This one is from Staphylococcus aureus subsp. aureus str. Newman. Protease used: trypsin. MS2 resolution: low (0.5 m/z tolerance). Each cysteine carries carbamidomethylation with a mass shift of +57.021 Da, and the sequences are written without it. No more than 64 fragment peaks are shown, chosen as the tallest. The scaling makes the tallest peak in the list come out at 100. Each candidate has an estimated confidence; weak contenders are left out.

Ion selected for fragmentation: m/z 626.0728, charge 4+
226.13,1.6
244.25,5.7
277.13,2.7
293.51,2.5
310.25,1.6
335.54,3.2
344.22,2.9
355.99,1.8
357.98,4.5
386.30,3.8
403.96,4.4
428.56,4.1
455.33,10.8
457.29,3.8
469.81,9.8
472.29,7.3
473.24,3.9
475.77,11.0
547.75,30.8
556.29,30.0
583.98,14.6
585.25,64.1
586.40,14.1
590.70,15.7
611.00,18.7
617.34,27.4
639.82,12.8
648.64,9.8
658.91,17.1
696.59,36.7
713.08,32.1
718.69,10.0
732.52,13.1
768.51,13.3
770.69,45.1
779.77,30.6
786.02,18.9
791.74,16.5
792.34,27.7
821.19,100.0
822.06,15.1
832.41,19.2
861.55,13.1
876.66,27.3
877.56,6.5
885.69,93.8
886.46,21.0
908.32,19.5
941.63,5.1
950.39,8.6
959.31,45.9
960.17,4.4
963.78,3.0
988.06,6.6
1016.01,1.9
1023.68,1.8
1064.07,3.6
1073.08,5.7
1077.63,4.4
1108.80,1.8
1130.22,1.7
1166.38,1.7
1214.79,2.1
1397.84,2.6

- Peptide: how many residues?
  Peptide length = 23 residues.

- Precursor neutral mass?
  2500.262 Da [(m/z − 1.00728) × 4].

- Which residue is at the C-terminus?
  Lysine, K.

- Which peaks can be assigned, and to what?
  244.25 [y2 +PK], 556.29 [y6], 335.54 [y7^2 +I], 403.96 [y8^2 +H], 583.98 [y11^2 +TMK], 648.64 [y12^2 +E], 713.08 [y13^2 +E], 475.77 [y13^3], 770.69 [y14^2 +D], 821.19 [y15^2 +T], 547.75 [y15^3], 885.69 [y16^2 +E], 590.70 [y16^3], 959.31 [y17^2 +F], 791.74 [y22^3], 472.29 [b5], 585.25 [b6 +I], 293.51 [b6^2], 732.52 [b7 +F], 861.55 [b8 +E], 1077.63 [b10 +TD], 718.69 [b13^2 +EET], 469.81 [y13-18^3], 876.66 [y16-18^2], 455.33 [b5-17], 786.02 [b22^3 or y22-18^3], 908.32 [b16-18^2 or b16-17^2], 586.40 [b6 M+1]

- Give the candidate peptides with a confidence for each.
  KASANIFETDEETMKHIGAALPK, 99%